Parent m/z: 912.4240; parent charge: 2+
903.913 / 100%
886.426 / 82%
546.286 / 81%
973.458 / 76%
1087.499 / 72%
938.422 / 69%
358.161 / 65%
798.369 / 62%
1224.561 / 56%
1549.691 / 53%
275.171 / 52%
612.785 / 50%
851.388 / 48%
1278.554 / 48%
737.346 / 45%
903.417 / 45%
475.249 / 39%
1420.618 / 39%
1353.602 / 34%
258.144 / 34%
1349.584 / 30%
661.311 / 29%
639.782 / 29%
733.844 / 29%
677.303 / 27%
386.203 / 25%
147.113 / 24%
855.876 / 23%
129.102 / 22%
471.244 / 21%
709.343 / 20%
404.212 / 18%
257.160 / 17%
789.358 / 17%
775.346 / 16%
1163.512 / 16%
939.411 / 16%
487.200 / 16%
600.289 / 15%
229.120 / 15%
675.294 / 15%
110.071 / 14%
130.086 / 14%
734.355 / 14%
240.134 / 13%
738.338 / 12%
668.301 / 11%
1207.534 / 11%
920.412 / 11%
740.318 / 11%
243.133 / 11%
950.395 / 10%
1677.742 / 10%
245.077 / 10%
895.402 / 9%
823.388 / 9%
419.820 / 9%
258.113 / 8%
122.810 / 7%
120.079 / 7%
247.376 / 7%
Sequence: IDEIEHNSPQDAAEQK
Certainty: 0.99
Modifications: none
Formula: C75H118N22O31
Calculated mass: 1822.8333 Da
Precursor mass error: +0.1 ppm
Share of listed intensity explained: 91%
Bonds covered: 14 of 15
Observed mass: 1822.833 Da
Residues whose order the peaks leave open: P9-Q10
Matched peaks:
147.113 y1
275.171 y2
404.212 y3
475.249 y4
546.286 y5
661.311 y6
886.426 y8
973.458 y9
1087.499 y10
1224.561 y11
612.785 y11^2+
1353.602 y12
677.303 y12^2+
733.844 y13^2+
798.369 y14^2+
855.876 y15^2+
229.120 b2
358.161 b3
471.244 b4
600.289 b5
737.346 b6
851.388 b7
938.422 b8
1278.554 b11
639.782 b11^2+
1349.584 b12
675.294 b12^2+
1420.618 b13
1549.691 b14
775.346 b14^2+
1677.742 b15
129.102 y1-H2O
130.086 y1-NH3
257.160 y2-H2O
258.144 y2-NH3
386.203 y3-H2O
1207.534 y11-NH3
668.301 y12-H2O^2+
789.358 y14-H2O^2+
920.412 b8-H2O
823.388 a7
903.417 parent-H2O^2+
903.913 parent-NH3^2+
243.133 internal EI
245.077 internal DE
487.200 internal DEIE
110.071 imm. H

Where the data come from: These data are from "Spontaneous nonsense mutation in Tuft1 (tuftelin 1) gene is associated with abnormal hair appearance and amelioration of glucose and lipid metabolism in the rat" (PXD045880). Taxon: Rattus norvegicus. Recorded for this sample: strain: BXH6 recombinant inbred; material: liver; genotype: Tuft1 nonsense mutant. Protease for the digest: trypsin. Mass spectrometer: Orbitrap Exploris 480. Fragmentation method: HCD.